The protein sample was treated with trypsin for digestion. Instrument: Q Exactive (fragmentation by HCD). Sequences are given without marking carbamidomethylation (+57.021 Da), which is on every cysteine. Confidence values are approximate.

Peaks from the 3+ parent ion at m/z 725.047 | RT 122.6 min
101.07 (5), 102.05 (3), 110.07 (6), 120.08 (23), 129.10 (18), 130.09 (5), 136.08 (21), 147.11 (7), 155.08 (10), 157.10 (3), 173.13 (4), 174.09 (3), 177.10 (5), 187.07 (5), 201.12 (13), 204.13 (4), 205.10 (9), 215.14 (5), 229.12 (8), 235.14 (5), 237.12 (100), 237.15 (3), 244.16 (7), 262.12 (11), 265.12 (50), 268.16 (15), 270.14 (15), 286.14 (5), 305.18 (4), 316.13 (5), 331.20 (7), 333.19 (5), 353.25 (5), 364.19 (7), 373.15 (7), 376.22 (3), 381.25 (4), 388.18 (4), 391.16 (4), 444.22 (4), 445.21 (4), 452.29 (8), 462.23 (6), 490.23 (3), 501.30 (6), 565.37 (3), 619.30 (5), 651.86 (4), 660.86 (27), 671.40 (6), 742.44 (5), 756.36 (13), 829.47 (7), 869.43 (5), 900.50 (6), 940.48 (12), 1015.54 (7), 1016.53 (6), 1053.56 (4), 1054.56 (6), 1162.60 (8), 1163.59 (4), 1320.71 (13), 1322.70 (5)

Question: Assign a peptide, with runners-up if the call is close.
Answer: TYVEGFGVPGLIAIHQDATGK 0.99

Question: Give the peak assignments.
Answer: 101.07 [imm Q]; 102.05 [imm E]; 110.07 [imm H]; 120.08 [imm F]; 129.10 [y1-H2O]; 130.09 [y1-NH3]; 136.08 [imm Y]; 147.11 [y1]; 155.08 [internal PG]; 157.10 [internal GV]; 177.10 [internal GF-CO]; 187.07 [internal EG]; 201.12 [internal VE-CO]; 204.13 [y2]; 205.10 [internal GF]; 229.12 [internal VE]; 237.12 [a2]; 262.12 [internal GFG]; 265.12 [b2]; 268.16 [internal PGL]; 286.14 [internal VEG]; 305.18 [y3]; 364.19 [b3]; 376.22 [y4]; 381.25 [internal PGLI]; 391.16 [internal EGFG]; 452.29 [internal PGLIA]; 462.23 [y9-NH3++]; 565.37 [internal PGLIAI]; 619.30 [y6]; 651.86 [y13-H2O++]; 660.86 [y13++]; 756.36 [y7]; 940.48 [y9]; 1053.56 [y10]; 1320.71 [y13]

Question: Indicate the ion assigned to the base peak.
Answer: Ion a2 is the peak at m/z 237.12: the first 2 residues (TY), charge 1+, minus CO.

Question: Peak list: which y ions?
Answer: y1, y2, y3, y4, y6, y7, y9, y10 and y13.

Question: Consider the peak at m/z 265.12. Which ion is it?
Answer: You are looking at b2 at m/z 265.12, which corresponds to the first 2 residues (TY), charge 1+.

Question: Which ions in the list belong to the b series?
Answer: b2 and b3.